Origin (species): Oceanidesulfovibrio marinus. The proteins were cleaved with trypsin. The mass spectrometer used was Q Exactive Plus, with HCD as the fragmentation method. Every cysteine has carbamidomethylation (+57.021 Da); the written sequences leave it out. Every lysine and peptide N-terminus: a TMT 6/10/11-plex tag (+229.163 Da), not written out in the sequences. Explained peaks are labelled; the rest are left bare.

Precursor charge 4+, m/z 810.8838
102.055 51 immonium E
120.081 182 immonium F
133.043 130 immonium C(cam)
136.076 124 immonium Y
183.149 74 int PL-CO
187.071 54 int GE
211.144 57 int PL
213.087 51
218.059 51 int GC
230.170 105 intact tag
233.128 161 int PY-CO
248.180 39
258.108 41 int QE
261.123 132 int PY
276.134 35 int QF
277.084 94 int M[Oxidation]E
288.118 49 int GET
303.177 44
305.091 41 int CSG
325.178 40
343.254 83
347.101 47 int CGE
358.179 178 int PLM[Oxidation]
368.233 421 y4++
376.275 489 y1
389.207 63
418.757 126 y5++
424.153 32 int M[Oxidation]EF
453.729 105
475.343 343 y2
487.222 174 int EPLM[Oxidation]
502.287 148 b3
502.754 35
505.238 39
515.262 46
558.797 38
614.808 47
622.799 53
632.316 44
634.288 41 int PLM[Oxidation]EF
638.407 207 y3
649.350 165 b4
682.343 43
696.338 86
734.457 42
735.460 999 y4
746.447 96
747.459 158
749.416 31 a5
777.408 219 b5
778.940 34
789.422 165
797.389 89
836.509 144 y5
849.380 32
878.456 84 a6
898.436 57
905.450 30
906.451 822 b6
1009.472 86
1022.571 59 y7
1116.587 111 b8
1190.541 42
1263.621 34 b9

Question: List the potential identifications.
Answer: GSQFQEPLM[Oxidation]EFSGACSGCGETPYVK (high)

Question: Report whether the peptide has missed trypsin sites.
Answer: No.